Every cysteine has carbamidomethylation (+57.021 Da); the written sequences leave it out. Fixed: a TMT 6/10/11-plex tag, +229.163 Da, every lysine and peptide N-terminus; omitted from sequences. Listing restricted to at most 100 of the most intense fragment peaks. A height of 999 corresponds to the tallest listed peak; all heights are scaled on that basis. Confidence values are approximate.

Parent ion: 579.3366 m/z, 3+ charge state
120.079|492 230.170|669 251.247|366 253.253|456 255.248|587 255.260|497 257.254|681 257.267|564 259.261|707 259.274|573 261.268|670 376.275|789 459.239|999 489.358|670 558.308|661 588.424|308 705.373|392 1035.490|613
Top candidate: NDVFQSDIVLK (99%)
PTMs: only the fixed ones
Molecular formula: C73[13C]8H132N16[15N]2O23
Mass error: -2.4 ppm
Cleavages seen: 7 of 10
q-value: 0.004
Protein's organism: Mytilus galloprovincialis
Measured neutral mass: 1734.988 Da
Order not fixed by the main ion series: N1-D2, Q5-D7
Labelled peaks:
- 376.275: y1
- 489.358: y2
- 588.424: y3
- 459.239: b2
- 558.308: b3
- 705.373: b4
- 1035.490: b7
- 120.079: imm. F
- 230.170: whole tag

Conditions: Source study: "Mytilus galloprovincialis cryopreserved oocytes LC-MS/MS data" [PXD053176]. This one is from Mytilus galloprovincialis. Experimental condition: material: oocytes; multiplexed conditions: seawater control, DMSO 1.5 M, ethylene glycol 1.5 M, each cryoprotectant with flash freezing or monitored slow freezing; fraction: 5. Digested with trypsin. The instrument was LTQ Orbitrap Elite.